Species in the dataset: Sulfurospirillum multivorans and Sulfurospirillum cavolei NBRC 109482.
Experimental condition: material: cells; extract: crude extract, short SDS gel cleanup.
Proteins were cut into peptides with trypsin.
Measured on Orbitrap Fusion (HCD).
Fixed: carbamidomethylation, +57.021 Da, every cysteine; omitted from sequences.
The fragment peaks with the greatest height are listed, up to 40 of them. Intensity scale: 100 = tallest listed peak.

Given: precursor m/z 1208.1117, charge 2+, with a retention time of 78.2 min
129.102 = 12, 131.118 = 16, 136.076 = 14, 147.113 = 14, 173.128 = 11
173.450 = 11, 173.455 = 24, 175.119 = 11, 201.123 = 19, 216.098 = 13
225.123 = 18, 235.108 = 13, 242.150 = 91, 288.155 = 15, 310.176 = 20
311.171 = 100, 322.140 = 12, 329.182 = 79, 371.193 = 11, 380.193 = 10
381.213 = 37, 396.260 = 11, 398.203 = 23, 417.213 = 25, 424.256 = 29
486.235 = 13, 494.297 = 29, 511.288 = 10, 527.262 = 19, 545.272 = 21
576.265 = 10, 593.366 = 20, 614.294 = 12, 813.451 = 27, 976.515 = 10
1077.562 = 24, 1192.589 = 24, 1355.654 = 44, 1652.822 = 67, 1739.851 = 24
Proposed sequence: IQSISFSPTVYDTYGYVIAYK
Confidence: 0.99
PTMs: none; Elemental formula: C115H167N23O34; Calculated monoisotopic mass: 2414.2046 Da; Error: +1.8 ppm; Matched intensity: 79%; Bonds covered: 14 of 20; Source protein: Lipopolysaccharide-assembly protein LptE (lptE, A0AA86AN31); Position in protein: 81-101; Organism: Sulfurospirillum multivorans; Order not fixed by the main ion series: I1-Q2, I4-F6, P8-V10, G15-Y16
Peak annotations: 311.17 is b3-H2O, 242.15 is b2, 329.18 is b3, 1652.82 is y14, 1355.65 is y11, 381.21 is y3, 424.26 is b4-H2O, 494.30 is y4, 813.45 is y7, 1192.59 is y10, 1739.85 is y15, 1077.56 is y9, 593.37 is y5, 310.18 is y2, 201.12 is SI internal, 225.12 is b2-NH3, 288.16 is SIS internal, 147.11 is y1, 136.08 is immonium Y, 235.11 is SF internal, 216.10 is QS internal, 322.14 is SFS internal, 129.10 is y1-H2O, 173.13 is SI-CO internal, 976.52 is y8, 576.27 is PTVYD internal, 511.29 is b5-H2O